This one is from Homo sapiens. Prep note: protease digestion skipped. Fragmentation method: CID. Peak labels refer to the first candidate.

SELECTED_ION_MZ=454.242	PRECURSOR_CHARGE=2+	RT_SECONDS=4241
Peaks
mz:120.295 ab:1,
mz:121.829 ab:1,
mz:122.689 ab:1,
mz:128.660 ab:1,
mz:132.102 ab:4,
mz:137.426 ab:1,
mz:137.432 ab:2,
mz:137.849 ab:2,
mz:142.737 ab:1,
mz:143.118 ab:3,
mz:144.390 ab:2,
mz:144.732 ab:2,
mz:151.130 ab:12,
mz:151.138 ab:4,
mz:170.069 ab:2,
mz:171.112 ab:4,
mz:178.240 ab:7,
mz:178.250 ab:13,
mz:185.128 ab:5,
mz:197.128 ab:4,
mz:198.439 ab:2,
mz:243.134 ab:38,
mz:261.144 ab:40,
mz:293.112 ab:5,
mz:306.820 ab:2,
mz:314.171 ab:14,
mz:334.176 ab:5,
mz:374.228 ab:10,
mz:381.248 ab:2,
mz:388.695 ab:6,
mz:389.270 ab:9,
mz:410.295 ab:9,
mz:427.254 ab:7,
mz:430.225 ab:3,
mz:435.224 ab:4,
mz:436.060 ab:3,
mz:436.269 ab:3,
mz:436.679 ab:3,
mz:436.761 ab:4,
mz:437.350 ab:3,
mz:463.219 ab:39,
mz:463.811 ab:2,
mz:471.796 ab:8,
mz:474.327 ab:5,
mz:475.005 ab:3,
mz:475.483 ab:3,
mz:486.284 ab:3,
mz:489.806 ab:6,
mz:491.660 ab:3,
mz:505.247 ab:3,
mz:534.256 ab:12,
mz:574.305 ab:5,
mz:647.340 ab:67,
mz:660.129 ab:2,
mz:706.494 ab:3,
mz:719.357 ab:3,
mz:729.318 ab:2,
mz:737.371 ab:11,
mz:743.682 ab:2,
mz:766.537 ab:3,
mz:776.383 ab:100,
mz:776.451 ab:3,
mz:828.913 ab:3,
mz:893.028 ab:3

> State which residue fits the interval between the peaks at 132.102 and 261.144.
gap=129.042; residue=glutamate (E); residue mass=129.043

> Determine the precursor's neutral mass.
906.469 Da, which is the difference m/z − 1.00728 multiplied by 2.

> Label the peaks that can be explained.
y1 +L 132.102
y2 +E 261.144
y3 +L 374.228
y5 +EA 574.305
y6 +Y 737.371
b2 +GI 171.112
b3 +Y 334.176
b4 +E 463.219
b5 +A 534.256
b6 +L 647.340
b7 +E 776.383
y2-H2O 243.134
y4-H2O 427.254
y6-H2O 719.357
a2 143.118
a4 435.224
int(AL) 185.128
int(YE) 293.112
int(EAL) 314.171

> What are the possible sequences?
  GIYEALEL (99%)

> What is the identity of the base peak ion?
The peak at m/z 776.383 is assigned to b7, which represents the first 7 residues (GIYEALE), charge 1+.

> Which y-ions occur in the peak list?
y1, y2, y3, y5 and y6.

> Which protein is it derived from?
Gamma-enolase (ENO2, P09104), residues 42 to 49; it is shared, with other genes numbering 2.

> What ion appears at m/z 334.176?
The peak at m/z 334.176 is assigned to b3, which represents the first 3 residues (GIY), charge 1+.